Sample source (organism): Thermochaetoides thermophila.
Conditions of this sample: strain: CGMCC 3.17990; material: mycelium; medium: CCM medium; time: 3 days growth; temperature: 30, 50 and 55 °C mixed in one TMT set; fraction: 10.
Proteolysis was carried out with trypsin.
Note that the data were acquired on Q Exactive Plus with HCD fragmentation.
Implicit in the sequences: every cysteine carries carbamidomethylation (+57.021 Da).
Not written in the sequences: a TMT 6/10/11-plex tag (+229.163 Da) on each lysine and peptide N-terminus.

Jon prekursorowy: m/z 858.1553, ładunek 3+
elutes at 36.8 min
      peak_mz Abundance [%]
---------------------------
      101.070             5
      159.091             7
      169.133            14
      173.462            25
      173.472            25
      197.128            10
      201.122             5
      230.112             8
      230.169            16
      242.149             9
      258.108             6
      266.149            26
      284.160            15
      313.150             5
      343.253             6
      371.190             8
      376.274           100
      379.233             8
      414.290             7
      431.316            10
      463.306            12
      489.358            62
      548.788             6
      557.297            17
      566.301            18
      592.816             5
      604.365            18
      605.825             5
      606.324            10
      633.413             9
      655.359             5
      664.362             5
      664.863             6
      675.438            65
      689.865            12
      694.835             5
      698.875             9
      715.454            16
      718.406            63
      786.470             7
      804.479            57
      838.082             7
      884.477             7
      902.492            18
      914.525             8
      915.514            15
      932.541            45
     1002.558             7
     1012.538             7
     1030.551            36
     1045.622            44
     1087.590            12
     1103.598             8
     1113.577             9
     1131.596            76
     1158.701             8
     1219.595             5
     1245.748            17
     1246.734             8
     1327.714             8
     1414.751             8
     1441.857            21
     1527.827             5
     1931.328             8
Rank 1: LAW(kyn)NPSQTPVSILQEWIK
Estimated probability: 0.90
PTMs: oxidation to kynurenine on W3
Theoretical neutral mass: 2571.4467 Da
Error: -1.0 ppm
Matched intensity: 78%
Order not fixed by the main ion series: P5-S6, P9-V10
Identified fragments:
ion	m/z
y1	376.274
y2	489.358
y3	675.438
y4	804.479
y5	932.541
y6	1045.622
y7	1158.701
y8	1245.748
y10	1441.857
b1	343.253
b2	414.290
b3	604.365
b4	718.406
b6	902.492
b7	1030.551
b8	1131.596
b10	1327.714
b11	1414.751
b12	1527.827
y4-H2O	786.470
y5-H2O	914.525
y5-NH3	915.514
b6-H2O	884.477
b7-H2O	1012.538
b8-H2O	1113.577
a7	1002.558
a8	1103.598
int. PV-CO	169.133
int. PV	197.128
int. SI	201.122
int. QT	230.112
int. LQ	242.149
int. QE	258.108
int. PVS-H2O	266.149
int. PVS	284.160
int. PSQ	313.150
int. LQE	371.190
immonium Q	101.070
immonium W	159.091
cleaved tag	230.169